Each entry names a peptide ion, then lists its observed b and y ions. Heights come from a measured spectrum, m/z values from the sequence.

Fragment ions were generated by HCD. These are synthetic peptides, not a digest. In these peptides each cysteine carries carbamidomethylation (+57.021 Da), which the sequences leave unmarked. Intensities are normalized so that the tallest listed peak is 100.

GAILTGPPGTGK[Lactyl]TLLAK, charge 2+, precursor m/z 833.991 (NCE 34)
129.066 6 b2
147.113 28 y1
218.150 17 y2
242.150 77 b3
331.234 7 y3
355.234 8 b4
456.282 7 b5
513.303 9 b6
529.316 14 y10^2+
545.366 11 y5
577.843 76 y11^2+
606.353 6 y12^2+
802.503 10 y7
903.551 5 y8
960.572 13 y9
1057.625 60 y10
1154.678 100 y11
1211.699 82 y12
1312.747 45 y13
1425.831 6 y14

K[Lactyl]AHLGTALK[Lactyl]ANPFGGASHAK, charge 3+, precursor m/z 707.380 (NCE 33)
147.113 9 y1
218.150 6 y2
272.160 7 b2
314.164 4 y7^2+
355.209 14 y3
409.219 14 b3
436.225 41 y9^2+
442.241 11 y4
493.246 4 y10^2+
522.303 13 b4
532.809 19 b9^2+
568.327 5 b10^2+
570.299 9 y6
579.325 3 b5
627.321 57 y7
680.373 9 b6
751.410 37 b7
774.389 32 y8
864.494 67 b8
871.442 100 y9
985.485 23 y10
1056.522 17 y11
1064.610 20 b9
1135.647 24 b10
1249.690 21 b11
1256.638 3 y12

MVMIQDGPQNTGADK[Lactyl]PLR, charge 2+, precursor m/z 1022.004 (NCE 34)
175.119 100 y1
231.116 51 b2
362.157 18 b3
385.256 21 y3
585.372 26 y4
1268.659 18 y11
1325.681 25 y12

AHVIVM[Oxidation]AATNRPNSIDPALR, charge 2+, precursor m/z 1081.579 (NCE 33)
175.119 9 y1
209.103 4 b2
308.172 7 b3
421.256 4 b4
456.293 100 y4
520.324 3 b5
1642.833 44 y15
1706.864 13 b16

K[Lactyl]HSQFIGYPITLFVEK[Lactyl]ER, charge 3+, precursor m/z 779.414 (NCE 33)
175.119 18 y1
304.162 6 y2
338.182 17 b2
425.214 2 b3
435.727 5 b7^2+
440.232 2 y6^2+
504.278 23 y3
517.259 9 b8^2+
553.273 8 b4
565.785 6 b9^2+
633.320 38 y4
652.366 2 y10^2+
672.851 2 b11^2+
700.341 20 b5
732.389 55 y5
813.425 17 b6
870.447 49 b7
879.457 100 y6
992.541 32 y7
1033.510 93 b8
1093.589 82 y8
1206.673 17 y9
1243.647 4 b10
1303.726 35 y10
1344.695 1 b11
1457.779 2 b12
1523.810 2 y12

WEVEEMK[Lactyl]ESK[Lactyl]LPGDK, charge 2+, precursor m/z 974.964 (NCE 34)
147.113 14 y1
262.140 7 y2
316.129 33 b2
319.161 11 y3
415.198 7 b3
416.214 100 y4
529.298 16 y5
816.446 12 y7
945.489 12 y8
1145.605 9 y9

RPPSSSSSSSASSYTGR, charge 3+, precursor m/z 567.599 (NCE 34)
175.119 27 y1
333.188 27 y3
496.251 51 y4
525.278 26 b5
583.283 49 y5
612.310 22 b6
670.315 100 y6
699.342 27 b7
741.353 29 y7
786.374 31 b8
828.385 28 y8

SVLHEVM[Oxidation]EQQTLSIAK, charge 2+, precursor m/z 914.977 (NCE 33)
147.113 68 y1
187.108 34 b2
218.150 100 y2
418.266 86 y4
437.251 56 b4
566.293 83 b5
665.362 72 b6
765.385 50 y13^2+
812.397 40 b7
941.440 68 b8
1069.498 62 b9
1529.763 40 y13